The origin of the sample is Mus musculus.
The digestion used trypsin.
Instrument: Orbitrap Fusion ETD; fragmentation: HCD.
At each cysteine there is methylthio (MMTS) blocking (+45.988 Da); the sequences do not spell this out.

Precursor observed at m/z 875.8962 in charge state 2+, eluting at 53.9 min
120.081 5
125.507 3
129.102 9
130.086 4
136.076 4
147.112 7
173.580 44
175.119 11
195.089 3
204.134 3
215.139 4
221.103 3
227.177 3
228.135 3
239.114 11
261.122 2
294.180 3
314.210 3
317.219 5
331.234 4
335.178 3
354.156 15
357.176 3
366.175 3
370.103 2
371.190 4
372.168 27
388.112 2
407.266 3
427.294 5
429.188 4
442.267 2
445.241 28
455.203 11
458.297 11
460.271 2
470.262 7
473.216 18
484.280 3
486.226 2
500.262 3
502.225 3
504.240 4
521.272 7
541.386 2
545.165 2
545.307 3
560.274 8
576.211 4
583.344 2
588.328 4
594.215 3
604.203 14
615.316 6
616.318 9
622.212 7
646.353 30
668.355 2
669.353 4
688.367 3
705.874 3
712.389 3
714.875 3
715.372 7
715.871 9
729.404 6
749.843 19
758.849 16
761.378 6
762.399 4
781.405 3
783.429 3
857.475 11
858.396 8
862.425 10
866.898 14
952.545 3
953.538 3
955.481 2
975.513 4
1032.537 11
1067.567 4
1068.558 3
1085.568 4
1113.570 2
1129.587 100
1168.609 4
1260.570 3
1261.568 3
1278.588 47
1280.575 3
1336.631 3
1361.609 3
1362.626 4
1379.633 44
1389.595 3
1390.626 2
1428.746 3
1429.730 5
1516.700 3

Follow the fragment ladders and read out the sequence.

The precursor's neutral mass is 1749.778 Da, given m/z 875.8962 and charge 2+.

y-ion series, C-terminus onward, starting at 19.018 (water plus a proton):
y1 175.119: +156.101 = R
y? 545.307: +370.188 = a stretch that the mass alone does not identify
y? 646.353: +101.046 = T
y? 761.378: +115.025 = D
y? 862.425: +101.047 = T
y? 975.513: +113.088 = L/I
y? 1032.537: +57.024 = G
y? 1129.587: +97.050 = P
y? 1278.588: +149.001 = C(+45.99)
y? 1379.633: +101.045 = T
y? 1516.700: +137.067 = H
Delta mass, final y ion to intact peptide (MH+): 234.09 = a mass that would fit A + Y, or F + S, or M(+15.99) + S

With a proton (1.007) as the starting point, the b ladder from the N-terminus reads:
b? 372.168: +371.161 = a stretch that the mass alone does not identify
b? 473.216: +101.048 = T
b? 622.212: +148.996 = C(+45.99)

Reading, N- to C-terminus: {234.09}HTCPGLTDT{370.188}R (unresolved stretches are given as masses). Leu and Ile weigh the same, so both are written L.

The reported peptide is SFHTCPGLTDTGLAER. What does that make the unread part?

234.09 = SF (calculated 234.100)
370.188 = GLAE (calculated 370.185)
Peptide mass: 1749.781 Da (calculated).

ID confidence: 0.99
Fragment assignments: imm(F) at 120.081, y1 at 175.119, int. LT at 215.139, int. HT-H2O at 221.103, int. HT at 239.114, b3-H2O at 354.156, int. HTC-H2O at 370.103, b3 at 372.168, int. HTC at 388.112, b4-H2O at 455.203, b4 at 473.216, y5 at 545.307, a5 at 594.215, b5-H2O at 604.203, b5 at 622.212, y6 at 646.353, y14-H2O²⁺ at 749.843, y14²⁺ at 758.849, y7 at 761.378, y8 at 862.425, p-H2O²⁺ at 866.898, y9 at 975.513, y10 at 1032.537, y11 at 1129.587, y12-H2O at 1260.570, y12-NH3 at 1261.568, y12 at 1278.588, y13 at 1379.633, y14 at 1516.700